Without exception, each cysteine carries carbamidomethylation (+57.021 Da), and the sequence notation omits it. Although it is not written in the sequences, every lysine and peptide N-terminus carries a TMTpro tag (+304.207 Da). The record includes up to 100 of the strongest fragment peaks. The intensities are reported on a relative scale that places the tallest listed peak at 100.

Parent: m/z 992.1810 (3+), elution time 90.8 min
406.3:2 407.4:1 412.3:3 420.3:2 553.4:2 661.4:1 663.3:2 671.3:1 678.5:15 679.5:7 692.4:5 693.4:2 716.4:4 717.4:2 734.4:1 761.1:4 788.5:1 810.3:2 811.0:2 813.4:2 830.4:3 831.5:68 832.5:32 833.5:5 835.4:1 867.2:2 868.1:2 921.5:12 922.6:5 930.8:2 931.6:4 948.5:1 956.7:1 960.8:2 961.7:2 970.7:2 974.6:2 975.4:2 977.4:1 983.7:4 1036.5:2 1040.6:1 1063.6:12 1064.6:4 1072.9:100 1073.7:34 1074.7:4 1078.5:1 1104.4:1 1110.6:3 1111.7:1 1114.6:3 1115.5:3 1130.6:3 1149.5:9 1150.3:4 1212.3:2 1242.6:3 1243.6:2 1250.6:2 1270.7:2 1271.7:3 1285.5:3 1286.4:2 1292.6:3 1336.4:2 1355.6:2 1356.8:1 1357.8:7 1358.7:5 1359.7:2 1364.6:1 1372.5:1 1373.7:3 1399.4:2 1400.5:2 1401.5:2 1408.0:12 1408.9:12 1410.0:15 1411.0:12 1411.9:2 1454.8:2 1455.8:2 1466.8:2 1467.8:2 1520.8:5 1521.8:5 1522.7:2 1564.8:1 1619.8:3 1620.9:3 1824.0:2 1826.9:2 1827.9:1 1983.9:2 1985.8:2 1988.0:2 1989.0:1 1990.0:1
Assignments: y6 at 678.5 | y7 +K at 1110.6 | y8 +C at 1270.7 | y9 +S at 1357.8 | y10 +Y at 1520.8 | y10^2 at 761.1 | y11 +V at 1619.8 | y16^2 at 1072.9 | y19^2 +FYD at 1285.5 | b1 +T at 406.3 | b3 +FY at 716.4 | b4 +D at 831.5 | b7 +PGE at 1114.6 | b8 +Q at 1242.6 | b9 +I at 1355.6 | b10 +V at 1454.8 | b14^2 at 1149.5 | y16-18^2 at 1063.6 | b3 iso1 at 717.4 | b4 iso1 at 832.5 | y7 iso1 at 1111.7 | b7 iso1 at 1115.5 | b8 iso1 at 1243.6 | b9 iso1 at 1356.8 | y9 iso1 at 1358.7 | b10 iso1 at 1455.8 | y10 iso1 at 1521.8 | y11 iso1 at 1620.9
Proposed sequence: TFYDPGEQIVYSCKPGYVSR
How sure: 99%
Formula: C123[13C]14H206N28[15N]4O39S | Calculated mass: 2973.5192 Da | Share of listed intensity explained: 56% | From protein: Beta-2-glycoprotein 1 (Apoh, A6HK92) | Species: Rattus norvegicus

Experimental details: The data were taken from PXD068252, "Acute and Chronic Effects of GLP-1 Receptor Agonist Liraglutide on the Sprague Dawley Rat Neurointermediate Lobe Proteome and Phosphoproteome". Organism of origin: Rattus norvegicus. Proteins were proteolysed with trypsin. Fragmentation: CID; instrument: Orbitrap Fusion Lumos. MS2 resolution: low (0.5 m/z tolerance).